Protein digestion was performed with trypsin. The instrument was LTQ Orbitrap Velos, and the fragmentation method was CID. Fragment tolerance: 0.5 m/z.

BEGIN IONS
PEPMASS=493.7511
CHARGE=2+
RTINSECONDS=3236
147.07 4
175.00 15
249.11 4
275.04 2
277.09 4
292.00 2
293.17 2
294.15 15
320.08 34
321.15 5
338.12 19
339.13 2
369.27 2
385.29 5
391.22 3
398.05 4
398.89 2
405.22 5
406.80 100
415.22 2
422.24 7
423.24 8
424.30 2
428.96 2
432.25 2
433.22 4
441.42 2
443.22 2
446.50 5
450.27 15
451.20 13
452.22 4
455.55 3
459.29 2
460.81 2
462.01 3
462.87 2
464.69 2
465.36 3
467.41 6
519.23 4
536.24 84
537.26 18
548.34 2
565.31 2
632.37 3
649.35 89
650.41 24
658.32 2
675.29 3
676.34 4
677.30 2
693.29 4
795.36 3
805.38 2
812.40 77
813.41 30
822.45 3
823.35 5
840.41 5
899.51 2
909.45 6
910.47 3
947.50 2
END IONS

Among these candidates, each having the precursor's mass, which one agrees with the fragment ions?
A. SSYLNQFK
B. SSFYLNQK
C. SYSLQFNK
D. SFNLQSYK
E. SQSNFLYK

Select A (SSYLNQFK). b and y ion matches: 15 for A, 8 for B, 8 for C, 7 for D and 6 for E.

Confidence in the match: 99%
Identified fragments:
175.00: b2+
277.09: y2-NH3+
294.15: y2+
320.08: b3-H2O+
338.12: b3+
405.22: y3-NH3+
406.80: y6++
422.24: y3+
423.24: a4+
433.22: b4-H2O+
450.27: y7++
451.20: b4+
452.22: b4+ 13C
519.23: y4-NH3+
536.24: y4+
537.26: y4+ 13C
565.31: b5+
632.37: y5-NH3+
649.35: y5+
650.41: y5+ 13C
675.29: b6-H2O+
676.34: b6-NH3+
677.30: b6-NH3+ 13C
693.29: b6+
795.36: y6-NH3+
812.40: y6+
813.41: y6+ 13C
822.45: b7-H2O+
823.35: b7-NH3+
840.41: b7+